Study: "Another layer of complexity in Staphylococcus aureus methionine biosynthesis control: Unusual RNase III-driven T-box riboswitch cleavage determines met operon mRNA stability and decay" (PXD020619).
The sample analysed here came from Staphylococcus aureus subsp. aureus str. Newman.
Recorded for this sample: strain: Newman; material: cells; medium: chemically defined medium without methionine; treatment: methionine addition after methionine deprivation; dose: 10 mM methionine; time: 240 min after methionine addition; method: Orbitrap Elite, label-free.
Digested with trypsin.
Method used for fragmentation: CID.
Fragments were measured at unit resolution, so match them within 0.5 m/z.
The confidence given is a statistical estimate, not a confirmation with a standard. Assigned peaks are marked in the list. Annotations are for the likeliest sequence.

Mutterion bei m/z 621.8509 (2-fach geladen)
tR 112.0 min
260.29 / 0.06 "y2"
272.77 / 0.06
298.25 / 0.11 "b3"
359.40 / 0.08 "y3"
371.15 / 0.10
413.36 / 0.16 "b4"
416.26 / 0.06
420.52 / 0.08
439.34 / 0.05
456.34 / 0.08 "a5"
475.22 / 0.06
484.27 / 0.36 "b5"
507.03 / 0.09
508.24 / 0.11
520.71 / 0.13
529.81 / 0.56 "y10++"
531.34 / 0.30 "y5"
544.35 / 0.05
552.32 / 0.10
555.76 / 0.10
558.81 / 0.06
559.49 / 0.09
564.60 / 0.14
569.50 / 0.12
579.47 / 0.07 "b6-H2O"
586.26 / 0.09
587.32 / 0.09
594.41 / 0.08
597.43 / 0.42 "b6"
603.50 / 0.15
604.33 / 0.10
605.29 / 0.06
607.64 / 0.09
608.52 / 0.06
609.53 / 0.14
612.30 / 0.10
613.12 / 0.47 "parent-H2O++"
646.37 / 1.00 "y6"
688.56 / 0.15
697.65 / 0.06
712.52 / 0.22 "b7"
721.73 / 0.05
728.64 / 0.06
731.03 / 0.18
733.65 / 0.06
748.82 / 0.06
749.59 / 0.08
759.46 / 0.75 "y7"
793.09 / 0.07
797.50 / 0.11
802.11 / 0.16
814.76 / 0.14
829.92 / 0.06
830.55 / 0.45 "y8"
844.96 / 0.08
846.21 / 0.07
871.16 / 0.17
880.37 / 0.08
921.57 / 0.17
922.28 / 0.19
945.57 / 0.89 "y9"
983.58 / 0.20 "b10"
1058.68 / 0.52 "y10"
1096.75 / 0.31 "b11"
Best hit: ALLDALDN(deam)GVIK
Confidence: firm, 98%
Mods: deamidation on N8
Formula: C55H95N13O19
Calculated monoisotopic mass: 1241.6867 Da
Cleavages seen: 9 of 11
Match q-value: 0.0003
Protein: D-lactate dehydrogenase (NWMN_2459, A0A0H3KAJ0)
Residues: 245-256
Organism: Staphylococcus aureus
Neutral mass: 1241.687 Da